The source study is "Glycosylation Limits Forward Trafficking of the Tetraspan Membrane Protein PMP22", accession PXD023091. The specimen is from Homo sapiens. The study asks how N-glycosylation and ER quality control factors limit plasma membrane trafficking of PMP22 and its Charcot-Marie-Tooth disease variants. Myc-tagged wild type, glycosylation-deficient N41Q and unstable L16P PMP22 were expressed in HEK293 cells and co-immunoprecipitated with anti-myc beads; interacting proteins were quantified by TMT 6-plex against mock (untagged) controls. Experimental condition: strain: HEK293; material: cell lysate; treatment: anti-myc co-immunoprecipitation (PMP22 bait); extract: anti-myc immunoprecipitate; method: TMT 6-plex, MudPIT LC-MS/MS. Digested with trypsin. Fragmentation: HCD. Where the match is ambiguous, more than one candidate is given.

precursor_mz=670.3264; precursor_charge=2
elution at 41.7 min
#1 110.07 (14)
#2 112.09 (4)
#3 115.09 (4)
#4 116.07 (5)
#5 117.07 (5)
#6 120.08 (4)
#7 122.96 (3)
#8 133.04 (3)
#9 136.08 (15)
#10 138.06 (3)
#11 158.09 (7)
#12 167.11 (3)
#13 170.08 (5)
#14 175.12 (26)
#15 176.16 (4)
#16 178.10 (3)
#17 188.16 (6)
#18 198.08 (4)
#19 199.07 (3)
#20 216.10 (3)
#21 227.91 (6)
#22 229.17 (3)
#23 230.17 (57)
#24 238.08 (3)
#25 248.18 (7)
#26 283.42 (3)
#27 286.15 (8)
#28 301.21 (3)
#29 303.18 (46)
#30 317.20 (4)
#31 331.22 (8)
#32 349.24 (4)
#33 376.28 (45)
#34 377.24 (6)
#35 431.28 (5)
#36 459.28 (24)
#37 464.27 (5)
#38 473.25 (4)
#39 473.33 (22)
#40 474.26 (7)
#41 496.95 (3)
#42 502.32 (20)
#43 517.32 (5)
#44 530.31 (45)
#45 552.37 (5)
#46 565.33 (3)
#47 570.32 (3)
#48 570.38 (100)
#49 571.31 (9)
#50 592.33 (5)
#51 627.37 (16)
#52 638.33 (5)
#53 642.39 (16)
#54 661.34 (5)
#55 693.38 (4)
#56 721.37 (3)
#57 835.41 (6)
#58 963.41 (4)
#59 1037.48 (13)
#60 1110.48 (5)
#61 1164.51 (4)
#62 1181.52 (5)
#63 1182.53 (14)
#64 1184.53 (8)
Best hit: (tmt)-FSQENSDQR
Conf.: very strong
Modifications: a TMT 6/10/11-plex tag on the N-terminus | Formula: C52[13C]4H87N16[15N]O21 | Monoisotopic mass: 1338.6367 Da | Species: Homo sapiens | Precursor neutral mass: 1338.638 Da | Order not fixed by the main ion series: S6-D7
Ion assignments:
175.12 y1
303.18 y2
963.41 y8
377.24 b1
464.27 b2
592.33 b3
721.37 b4
835.41 b5
1037.48 b7
158.09 y1-NH3
286.15 y2-NH3
349.24 a1
693.38 a4
112.09 imm(R-NH3)
120.08 imm(F)
230.17 whole tag